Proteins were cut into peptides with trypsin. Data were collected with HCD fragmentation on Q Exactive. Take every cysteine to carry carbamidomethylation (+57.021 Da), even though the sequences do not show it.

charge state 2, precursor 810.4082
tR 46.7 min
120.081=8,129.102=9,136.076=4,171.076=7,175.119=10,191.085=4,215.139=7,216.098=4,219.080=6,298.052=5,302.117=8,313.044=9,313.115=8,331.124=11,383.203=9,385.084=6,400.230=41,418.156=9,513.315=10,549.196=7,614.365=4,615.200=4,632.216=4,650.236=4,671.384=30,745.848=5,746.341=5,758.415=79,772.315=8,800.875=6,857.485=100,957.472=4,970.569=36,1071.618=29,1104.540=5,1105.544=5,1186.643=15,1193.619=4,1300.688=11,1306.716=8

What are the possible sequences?
MSTNDTIVSGTLPQR (99%)

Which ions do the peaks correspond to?
y1	175.119
a2	191.085
internal TI	215.139
internal TN	216.098
b2	219.080
b3-H2O	302.117
internal TND-H2O	313.115
internal TND	331.124
y3-NH3	383.203
y3	400.230
internal STND	418.156
y4	513.315
b5	549.196
y5	614.365
y6	671.384
y7	758.415
y8	857.485
y9	970.569
y10	1071.618
y11	1186.643
y12	1300.688